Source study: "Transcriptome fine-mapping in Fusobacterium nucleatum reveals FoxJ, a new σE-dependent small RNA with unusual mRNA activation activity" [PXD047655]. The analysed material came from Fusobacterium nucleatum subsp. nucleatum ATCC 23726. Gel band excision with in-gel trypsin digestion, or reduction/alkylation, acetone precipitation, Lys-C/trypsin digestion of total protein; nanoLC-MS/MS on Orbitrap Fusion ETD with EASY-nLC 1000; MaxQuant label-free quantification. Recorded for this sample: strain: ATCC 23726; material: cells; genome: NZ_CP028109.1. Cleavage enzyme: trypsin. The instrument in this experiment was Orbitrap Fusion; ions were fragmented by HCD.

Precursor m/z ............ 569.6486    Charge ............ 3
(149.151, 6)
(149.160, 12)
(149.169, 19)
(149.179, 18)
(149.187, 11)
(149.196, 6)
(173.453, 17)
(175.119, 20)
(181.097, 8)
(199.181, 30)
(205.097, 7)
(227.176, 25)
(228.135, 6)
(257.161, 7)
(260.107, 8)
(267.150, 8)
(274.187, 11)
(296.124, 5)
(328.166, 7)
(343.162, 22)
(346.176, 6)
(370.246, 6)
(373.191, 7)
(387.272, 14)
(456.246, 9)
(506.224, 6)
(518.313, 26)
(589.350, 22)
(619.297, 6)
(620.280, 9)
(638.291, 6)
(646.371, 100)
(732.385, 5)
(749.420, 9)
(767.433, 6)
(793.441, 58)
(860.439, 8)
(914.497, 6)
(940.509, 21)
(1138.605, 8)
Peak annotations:
175.119,y1 +R
274.187,y2 +V
387.272,y3 +L
518.313,y4 +M
589.350,y5 +A
646.371,y6 +G
793.441,y7 +F
940.509,y8 +F
1138.605,y10 +PT
227.176,b2 +IL
767.433,b7
914.497,b8 +F
257.161,y2-NH3
370.246,y3-NH3
749.420,b7-H2O
199.181,a2
205.097,internal-FG
228.135,internal-LN
260.107,internal-GAM
328.166,internal-PTF-H2O
343.162,internal-LND
346.176,internal-PTF
373.191,internal-GAML
456.246,internal-LLND
Proposed sequence: ILLNDPTFFGAMLVR
Probability correct: 0.99
Chemical formula: C80H127N19O20S
Calculated mass: 1705.9225 Da
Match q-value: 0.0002
Organism: Fusobacterium nucleatum